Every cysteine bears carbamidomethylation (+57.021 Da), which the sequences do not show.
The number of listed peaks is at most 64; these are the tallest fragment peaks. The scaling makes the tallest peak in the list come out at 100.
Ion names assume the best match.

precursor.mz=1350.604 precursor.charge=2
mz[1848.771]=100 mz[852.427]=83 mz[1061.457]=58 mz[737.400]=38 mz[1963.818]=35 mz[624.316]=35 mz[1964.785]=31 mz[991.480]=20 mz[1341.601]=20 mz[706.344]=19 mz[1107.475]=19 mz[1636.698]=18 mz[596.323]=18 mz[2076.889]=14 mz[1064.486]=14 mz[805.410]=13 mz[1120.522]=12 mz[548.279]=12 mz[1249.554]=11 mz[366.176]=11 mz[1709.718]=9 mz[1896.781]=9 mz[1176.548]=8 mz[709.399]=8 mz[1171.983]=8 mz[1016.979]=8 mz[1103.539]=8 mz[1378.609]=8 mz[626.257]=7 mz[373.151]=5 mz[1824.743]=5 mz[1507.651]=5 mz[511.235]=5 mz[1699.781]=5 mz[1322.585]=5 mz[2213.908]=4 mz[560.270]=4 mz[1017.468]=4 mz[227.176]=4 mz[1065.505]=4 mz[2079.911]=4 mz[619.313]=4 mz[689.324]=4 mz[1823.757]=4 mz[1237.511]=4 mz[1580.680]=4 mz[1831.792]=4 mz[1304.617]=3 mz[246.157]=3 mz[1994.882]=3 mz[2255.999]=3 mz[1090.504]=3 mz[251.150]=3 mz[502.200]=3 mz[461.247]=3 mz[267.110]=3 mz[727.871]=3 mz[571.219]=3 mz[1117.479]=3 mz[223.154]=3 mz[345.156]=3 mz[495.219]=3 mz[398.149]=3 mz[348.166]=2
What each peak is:
1848.771: y17
852.427: b7
737.400: b6
1963.818: y18
624.316: b5
991.480: y10
1341.601: precursor-H2O++
706.344: y7
1107.475: y20++
1636.698: y15
596.323: a5
2076.889: y19
805.410: y8
1120.522: y11
548.279: y5
1249.554: y12
366.176: internal HLD
1709.718: b14
1171.983: y21++
1378.609: y13
1507.651: y14
511.235: internal LMEH
1322.585: b11
2213.908: y20
227.176: b2
619.313: y6
689.324: y7-NH3
1237.511: y22++
1580.680: b13
246.157: y2
1994.882: b17
251.150: internal HL
461.247: y4
267.110: internal EH
223.154: internal HL-CO
495.219: internal EHLD
398.149: internal MEH
Putative IDs: {"LLMEHLDPDEEEEEGEVSASTNAR": "99%"}
PTMs: none
Calculated mass: 2699.1868 Da
Matched intensity: 72%

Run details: The biological material was derived from Homo sapiens. Conditions of this sample: strain: LoVo. Peptides were generated by digestion with trypsin. The experiment used HCD for fragmentation.